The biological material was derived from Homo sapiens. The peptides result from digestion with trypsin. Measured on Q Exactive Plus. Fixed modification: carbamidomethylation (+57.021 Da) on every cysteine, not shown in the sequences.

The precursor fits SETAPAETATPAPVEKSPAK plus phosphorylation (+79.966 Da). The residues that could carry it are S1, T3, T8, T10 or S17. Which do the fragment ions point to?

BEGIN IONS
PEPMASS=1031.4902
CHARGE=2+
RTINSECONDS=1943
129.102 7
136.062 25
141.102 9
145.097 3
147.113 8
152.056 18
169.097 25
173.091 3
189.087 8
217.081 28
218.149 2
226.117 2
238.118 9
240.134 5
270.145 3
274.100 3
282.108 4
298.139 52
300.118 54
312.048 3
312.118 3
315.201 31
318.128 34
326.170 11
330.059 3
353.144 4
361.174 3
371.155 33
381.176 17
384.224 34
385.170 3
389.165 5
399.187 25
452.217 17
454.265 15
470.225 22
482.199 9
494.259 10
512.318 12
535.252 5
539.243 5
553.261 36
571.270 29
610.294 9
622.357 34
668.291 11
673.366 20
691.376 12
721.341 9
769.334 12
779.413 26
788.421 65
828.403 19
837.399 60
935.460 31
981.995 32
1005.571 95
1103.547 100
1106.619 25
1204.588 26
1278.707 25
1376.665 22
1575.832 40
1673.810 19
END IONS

The modification must be on S17, not on T10, to fit y5 at 610.294, y8 at 935.460 and y10 at 1103.547. There is a fit between y8 at 935.460, y10 at 1103.547 and y11 at 1204.588 and S17, and none between y8 at 935.460, y10 at 1103.547 and y11 at 1204.588 and T8. Ion evidence (b3 at 318.128, y8 at 935.460 and y10 at 1103.547) fits S17, not T3. The modification resides on S17; written in full, SETAPAETATPAPVEKS(ph)PAK.

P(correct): 0.99
What each peak is:
129.102,y1-H2O
141.102,AP-CO internal
145.097,TA-CO internal
147.113,y1
169.097,AP internal
173.091,TA internal
189.087,a2
217.081,b2
218.149,y2
240.134,APA internal
270.145,TAP internal
298.139,PAE internal
300.118,b3-H2O
315.201,y3
318.128,b3
326.170,PVE internal
371.155,b4-H2O
384.224,y4-H3PO4
389.165,b4
399.187,ETAP internal
454.265,PVEK internal
470.225,PAETA internal
482.199,y4
494.259,PAPVE internal
512.318,y5-H3PO4
539.243,b6-H2O
571.270,PAETAT internal
610.294,y5
622.357,PAPVEK internal
668.291,b7-H2O
769.334,b8-H2O
788.421,y16-H3PO4++
828.403,y16-H2O++
935.460,y8
1005.571,y10-H3PO4
1103.547,y10
1106.619,y11-H3PO4
1204.588,y11
1278.707,y13-H3PO4
1376.665,y13
1575.832,y16-H3PO4
1673.810,y16